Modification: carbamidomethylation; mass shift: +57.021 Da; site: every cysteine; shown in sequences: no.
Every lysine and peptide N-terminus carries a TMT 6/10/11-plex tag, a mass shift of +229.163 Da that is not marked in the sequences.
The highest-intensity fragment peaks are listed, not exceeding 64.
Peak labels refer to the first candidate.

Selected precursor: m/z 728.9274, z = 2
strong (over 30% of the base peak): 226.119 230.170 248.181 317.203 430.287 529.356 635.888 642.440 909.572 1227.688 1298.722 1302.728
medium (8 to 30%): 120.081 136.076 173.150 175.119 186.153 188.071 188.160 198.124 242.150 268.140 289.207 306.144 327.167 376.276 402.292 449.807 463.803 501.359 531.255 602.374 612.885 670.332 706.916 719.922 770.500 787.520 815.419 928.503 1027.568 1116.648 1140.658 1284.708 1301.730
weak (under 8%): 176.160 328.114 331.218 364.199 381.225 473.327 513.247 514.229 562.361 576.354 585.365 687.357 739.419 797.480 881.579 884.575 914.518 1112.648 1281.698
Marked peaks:
306.144  y2
531.255  y4
687.357  y5
815.419  y6
928.503  y7
1027.568  y8
1140.658  y9
317.203  b1
430.287  b2
529.356  b3
642.440  b4
770.500  b5
463.803  b6²⁺
576.354  b8²⁺
513.247  y4-H2O
514.229  y4-NH3
670.332  y5-NH3
909.572  b6-NH3
289.207  a1
402.292  a2
501.359  a3
719.922  prec-H2O²⁺
327.167  int(PQT)
230.170  cleaved tag
Sequence: SLVLQRPQTW
How sure: 99%
Modified residues: only the fixed ones | Chemical formula: C64[13C]4H110N17[15N]O17 | Mass error: +0.1 ppm | Matched intensity: 46% | Cleavages seen: 7 of 9 | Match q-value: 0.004 | Measured neutral mass: 1455.840 Da | Peptide ends: one end was not made by the enzyme | Residues whose order the peaks leave open: P7-Q8, T9-W10

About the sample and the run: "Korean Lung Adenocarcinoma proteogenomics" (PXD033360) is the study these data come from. The sample analysed here came from Homo sapiens. Sample conditions: material: lung tissue; clinical group: never-smoker lung adenocarcinoma without EGFR or ALK alteration; extract: tryptic peptides, high-pH reversed-phase fraction, global proteome; fraction: 17. Cleaved with trypsin. Fragmentation: HCD; instrument: Q Exactive.